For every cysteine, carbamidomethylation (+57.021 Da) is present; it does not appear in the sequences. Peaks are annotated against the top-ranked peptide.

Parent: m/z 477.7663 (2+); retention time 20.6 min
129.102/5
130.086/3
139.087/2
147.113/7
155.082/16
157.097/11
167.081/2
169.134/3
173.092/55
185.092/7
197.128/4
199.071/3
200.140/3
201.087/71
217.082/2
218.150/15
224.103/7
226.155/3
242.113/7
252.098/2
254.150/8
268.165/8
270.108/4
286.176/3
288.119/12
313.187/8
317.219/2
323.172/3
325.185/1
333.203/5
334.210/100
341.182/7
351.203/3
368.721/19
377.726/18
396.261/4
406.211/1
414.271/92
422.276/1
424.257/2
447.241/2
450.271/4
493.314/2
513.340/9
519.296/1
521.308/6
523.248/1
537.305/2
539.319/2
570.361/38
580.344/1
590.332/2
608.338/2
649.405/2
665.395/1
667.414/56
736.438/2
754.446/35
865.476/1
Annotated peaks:
y1-H2O 129.102
y1-NH3 130.086
y1 147.113
int(PG) 155.082
int(GV) 157.097
int(SP-H2O) 167.081
int(VP-CO) 169.134
a2 173.092
int(SP) 185.092
int(VP) 197.128
int(ES-H2O) 199.071
y2-H2O 200.140
b2 201.087
int(ES) 217.082
y2 218.150
int(SPG-H2O) 224.103
int(SPG) 242.113
int(PGV) 254.150
int(PVA) 268.165
b3-H2O 270.108
b3 288.119
y3 317.219
y7++ 334.210
int(SPGV) 341.182
int(PGVP) 351.203
y8-H2O++ 368.721
y8++ 377.726
y4-H2O 396.261
y4 414.271
int(PGVPV) 450.271
y5 513.340
int(PGVPVA) 521.308
b6-H2O 523.248
y6 570.361
y7 667.414
y8-H2O 736.438
y8 754.446
y9-H2O 865.476
Potential peptides:
  AESPGVPVAK, 0.99
PTMs: none; Theoretical neutral mass: 953.5182 Da; Error: -0.2 ppm; Explained intensity: 93%; Bonds covered: 8 of 9; Precursor neutral mass: 953.518 Da; Residues the ladder does not order: A1-E2

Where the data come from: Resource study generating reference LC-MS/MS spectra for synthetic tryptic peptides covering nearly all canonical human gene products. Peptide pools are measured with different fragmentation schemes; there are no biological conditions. Conditions of this sample: run type: standard. Method used for fragmentation: HCD. Sample: chemically synthesised peptides.